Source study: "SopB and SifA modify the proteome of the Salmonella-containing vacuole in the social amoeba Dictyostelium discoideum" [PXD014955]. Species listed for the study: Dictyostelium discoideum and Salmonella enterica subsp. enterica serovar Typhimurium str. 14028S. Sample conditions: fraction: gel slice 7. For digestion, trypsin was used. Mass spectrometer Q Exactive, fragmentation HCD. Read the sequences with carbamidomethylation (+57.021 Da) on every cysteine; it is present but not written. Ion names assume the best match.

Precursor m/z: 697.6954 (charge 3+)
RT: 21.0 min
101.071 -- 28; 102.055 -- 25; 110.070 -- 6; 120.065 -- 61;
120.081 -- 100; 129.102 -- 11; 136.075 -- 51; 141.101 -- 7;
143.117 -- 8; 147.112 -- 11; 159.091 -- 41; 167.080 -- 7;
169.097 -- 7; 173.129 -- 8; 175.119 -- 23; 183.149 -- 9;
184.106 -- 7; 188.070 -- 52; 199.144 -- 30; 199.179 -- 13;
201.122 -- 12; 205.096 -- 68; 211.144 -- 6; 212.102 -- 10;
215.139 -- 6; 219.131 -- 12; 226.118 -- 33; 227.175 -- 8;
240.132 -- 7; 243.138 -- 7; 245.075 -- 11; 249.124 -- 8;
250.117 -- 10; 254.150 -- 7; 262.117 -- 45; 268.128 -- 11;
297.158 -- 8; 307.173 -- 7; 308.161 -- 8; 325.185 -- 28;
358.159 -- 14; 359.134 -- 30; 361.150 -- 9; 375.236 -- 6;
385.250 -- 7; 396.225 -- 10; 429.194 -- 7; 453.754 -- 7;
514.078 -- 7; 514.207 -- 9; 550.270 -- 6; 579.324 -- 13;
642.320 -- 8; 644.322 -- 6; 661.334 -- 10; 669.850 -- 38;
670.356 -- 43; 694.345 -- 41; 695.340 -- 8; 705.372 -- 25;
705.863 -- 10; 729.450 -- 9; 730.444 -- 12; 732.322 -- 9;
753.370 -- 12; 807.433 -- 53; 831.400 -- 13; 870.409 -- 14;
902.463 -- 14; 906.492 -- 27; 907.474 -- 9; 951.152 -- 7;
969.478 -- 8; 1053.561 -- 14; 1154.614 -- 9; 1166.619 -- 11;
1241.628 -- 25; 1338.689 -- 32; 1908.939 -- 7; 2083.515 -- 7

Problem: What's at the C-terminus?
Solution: R = arginine.

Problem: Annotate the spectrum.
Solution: y1 +R 175.12, y4 +EFK 579.32, y5 +D 694.35, y6 +L 807.43, y7 +V 906.49, y7 2+ 453.75, y8 +F 1053.56, y9 +T 1154.61, y10 +S 1241.63, y11 +P 1338.69, y11 2+ 669.85, y12 2+ +A 705.37, b2 +NP 212.10, b3 +L 325.19, b7 753.37, y11-NH3 2+ 661.33, b3-H2O 307.17, b3-NH3 308.16, a2 184.11, int(LDE) 358.16, int(DELA) 429.19, immonium E 102.06, immonium F 120.08, y11 2+ isotope 670.36

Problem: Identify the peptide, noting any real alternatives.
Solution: NPLDELAPSTFVLDEFKR
Assignment confidence: firm
Also possible: none close

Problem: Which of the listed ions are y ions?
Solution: y1, y4, y5, y6, y7, y8, y9, y10, y11 and y12.

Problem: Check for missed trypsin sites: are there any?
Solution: Total missed: 1 (after K17).

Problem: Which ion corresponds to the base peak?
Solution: m/z 120.081 is assigned as immonium F, that is, the immonium ion of phenylalanine.

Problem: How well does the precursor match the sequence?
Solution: Theory gives m/z 697.6967; the error is then -1.9 ppm.